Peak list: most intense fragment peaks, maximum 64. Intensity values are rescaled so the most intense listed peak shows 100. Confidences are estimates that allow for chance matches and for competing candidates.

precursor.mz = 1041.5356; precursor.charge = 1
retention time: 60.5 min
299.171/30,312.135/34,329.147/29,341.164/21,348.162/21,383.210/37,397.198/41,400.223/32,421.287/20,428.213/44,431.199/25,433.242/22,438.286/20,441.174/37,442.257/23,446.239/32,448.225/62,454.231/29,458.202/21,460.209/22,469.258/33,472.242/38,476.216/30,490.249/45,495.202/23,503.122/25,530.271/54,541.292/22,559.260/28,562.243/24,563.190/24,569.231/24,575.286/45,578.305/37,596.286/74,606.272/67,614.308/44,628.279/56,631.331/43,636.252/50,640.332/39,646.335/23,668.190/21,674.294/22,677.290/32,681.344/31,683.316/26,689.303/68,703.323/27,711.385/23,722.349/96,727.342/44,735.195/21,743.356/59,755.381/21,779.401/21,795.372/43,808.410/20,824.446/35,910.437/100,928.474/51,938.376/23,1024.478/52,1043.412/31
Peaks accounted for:
614.31  y5
743.36  y6
299.17  b3
428.21  b4
575.29  b5
722.35  b6
910.44  b8
400.22  a4
1024.48  parent-NH3
329.15  internal QAE
476.22  internal QAEF
Call: VQAEFFTSI
Confidence: 0.99
Could also be: none found
PTMs: none
Formula: C49H72N10O15
Calculated mass: 1040.5179 Da
Explained intensity: 24%
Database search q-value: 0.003
From protein: Prolyl 4-hydroxylase subunit alpha-2 (P4HA2, O15460)
Species: Homo sapiens
Precursor neutral mass: 1040.528 Da

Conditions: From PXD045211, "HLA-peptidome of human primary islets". The sample was prepared from Homo sapiens. Experimental condition: material: pancreatic islets; clinical group: non-diabetic donor; treatment: none (untreated); extract: HLA class I-bound peptides (W6/32 immunoprecipitation). Keep in mind that nobody digested this sample with a protease before measuring it. The experiment used timsTOF SCP as its mass spectrometer.